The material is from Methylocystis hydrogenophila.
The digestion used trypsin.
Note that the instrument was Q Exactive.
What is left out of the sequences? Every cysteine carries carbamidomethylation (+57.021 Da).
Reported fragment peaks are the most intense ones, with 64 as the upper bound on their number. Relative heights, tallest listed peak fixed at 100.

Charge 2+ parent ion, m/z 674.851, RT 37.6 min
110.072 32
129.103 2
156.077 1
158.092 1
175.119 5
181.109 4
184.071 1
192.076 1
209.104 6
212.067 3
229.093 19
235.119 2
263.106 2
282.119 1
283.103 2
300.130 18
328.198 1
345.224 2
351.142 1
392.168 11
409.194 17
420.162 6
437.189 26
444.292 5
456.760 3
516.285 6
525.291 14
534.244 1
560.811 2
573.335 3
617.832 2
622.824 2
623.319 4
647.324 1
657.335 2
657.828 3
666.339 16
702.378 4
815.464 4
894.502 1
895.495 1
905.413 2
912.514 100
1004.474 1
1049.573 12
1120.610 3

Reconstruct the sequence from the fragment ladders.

For precursor m/z 674.851 and charge 2+: neutral mass 1347.687 Da.

Starting from water plus a proton (19.018), the y series reads from the C-terminus:
y1 175.119: +156.101 = R
y3 345.224: +170.105 = a mass that would fit A + V, or G + L/I
y4 444.292: +99.068 = V
y5 573.335: +129.043 = E
y6 702.378: +129.043 = E
y7 815.464: +113.086 = L/I
y8 912.514: +97.050 = P
y9 1049.573: +137.059 = H
y10 1120.610: +71.037 = A
What remains between the final y ion and the whole peptide (MH+)? 228.08 = a mass that would fit M + P, or N + N

b series from the N-terminal end, starting value H+ (1.007):
b2 229.093: +228.086 = a mass that would fit M + P, or N + N
b3 300.130: +71.037 = A
b4 437.189: +137.059 = H
b5 534.244: +97.055 = P
b6 647.324: +113.080 = L/I
b8 905.413: +258.089 = tentatively E + E
b9 1004.474: +99.061 = V
Delta mass, final b ion to full peptide (MH+ minus water): 326.21 = a gap, not read here

Together the steps give [228.086]AHPLEEV[170.105]R, with each open stretch written as its mass. L = Leu or Ile.

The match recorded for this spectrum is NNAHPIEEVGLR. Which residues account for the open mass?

Gap 228.086 -> NN (228.086)
Gap 170.105 -> GL (170.106)
Peptide mass: 1347.690 Da (calculated).

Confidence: very high
Interpreted peaks:
ion	m/z
H immonium	110.07
y1-NH3	158.09
y1	175.12
internal-AH-CO	181.11
internal-AH	209.10
b2-NH3	212.07
b2	229.09
internal-HP	235.12
b3-H2O	282.12
b3-NH3	283.10
b3	300.13
y3-NH3	328.20
y3	345.22
a4	409.19
b4-NH3	420.16
b4	437.19
y4	444.29
y8(2+)	456.76
y9-H2O(2+)	516.29
y9(2+)	525.29
b5	534.24
y10(2+)	560.81
y5	573.34
y11(2+)	617.83
b6	647.32
precursor-NH3(2+)	666.34
y6	702.38
y7	815.46
y8-H2O	894.50
y8-NH3	895.50
b8	905.41
y8	912.51
b9	1004.47
y9	1049.57
y10	1120.61